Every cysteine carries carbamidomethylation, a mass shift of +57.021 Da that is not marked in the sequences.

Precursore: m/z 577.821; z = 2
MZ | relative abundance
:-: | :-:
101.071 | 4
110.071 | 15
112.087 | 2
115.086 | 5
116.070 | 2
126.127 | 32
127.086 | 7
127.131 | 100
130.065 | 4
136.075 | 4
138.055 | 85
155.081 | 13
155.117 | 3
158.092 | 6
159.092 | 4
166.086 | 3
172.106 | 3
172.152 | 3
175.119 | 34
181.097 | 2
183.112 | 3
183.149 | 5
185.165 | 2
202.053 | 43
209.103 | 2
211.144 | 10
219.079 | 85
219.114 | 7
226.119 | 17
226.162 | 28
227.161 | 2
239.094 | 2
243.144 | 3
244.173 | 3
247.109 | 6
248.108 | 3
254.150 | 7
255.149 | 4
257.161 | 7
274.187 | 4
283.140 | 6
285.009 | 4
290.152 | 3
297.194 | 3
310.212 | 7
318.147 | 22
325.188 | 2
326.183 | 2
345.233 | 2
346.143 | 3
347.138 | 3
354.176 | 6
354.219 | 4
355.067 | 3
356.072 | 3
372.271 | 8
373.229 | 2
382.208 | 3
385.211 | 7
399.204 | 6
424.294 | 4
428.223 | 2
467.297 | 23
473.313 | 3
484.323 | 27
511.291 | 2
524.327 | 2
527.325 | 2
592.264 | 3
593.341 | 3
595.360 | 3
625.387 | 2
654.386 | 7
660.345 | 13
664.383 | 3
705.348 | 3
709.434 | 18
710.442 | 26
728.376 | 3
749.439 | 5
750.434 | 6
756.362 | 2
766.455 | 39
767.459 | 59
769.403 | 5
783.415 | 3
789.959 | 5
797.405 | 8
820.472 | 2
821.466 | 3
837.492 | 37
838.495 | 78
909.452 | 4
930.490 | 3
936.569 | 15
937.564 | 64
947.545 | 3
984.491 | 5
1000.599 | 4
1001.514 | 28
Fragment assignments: {"immonium Q": 101.071, "immonium R-NH3": 112.087, "b2-CH4SO": 155.081, "y1-NH3": 158.092, "y1": 175.119, "b2": 219.079, "int(AGP)": 226.119, "b3-CH4SO": 254.150, "y2-NH3": 257.161, "y2": 274.187, "int(GPQ)": 283.140, "a3": 290.152, "int(PLV)": 310.212, "b3": 318.147, "b4-CH4SO": 325.188, "int(AGPQ)": 354.176, "b5-CH4SO": 382.208, "y4-NH3": 467.297, "y4": 484.323, "y5-NH3": 595.360, "y6": 709.434, "y7": 766.455, "y8-NH3": 820.472, "y8": 837.492, "y9": 936.569}
Proposed peptides:
* AM(+15.99)VAGPQPLVR	99%
Modified residues: oxidation on M2
Formula: C50H87N15O14S
Theoretical neutral mass: 1153.6278 Da
Share of listed intensity explained: 33%
Bonds covered: 7 of 10
Residues the ladder does not order: A1-M2, P6-Q7, P8-L9

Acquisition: Sample source (organism): Actinosynnema pretiosum. The study asks which proteins of the ansamitocin P-3 (AP-3) producer Actinosynnema pretiosum bind its own product. Cell lysates were photo-crosslinked with an AP-3-derived diazirine-alkyne probe (QG-YNE) or a control probe lacking AP-3 (dead-YNE), enriched on streptavidin, and compared by TMT 2-plex in three assays with different UV exposure times. Sample conditions: strain: ATCC 31280; material: mycelium cell lysate; genotype: wild type; extract: photoaffinity probe pull-down, streptavidin enrichment; tmt mix: dead-YNE control probe (126) and QG-YNE AP-3 probe (127). Proteolytic enzyme: trypsin. Which instrument and fragmentation? Orbitrap Fusion Lumos and HCD.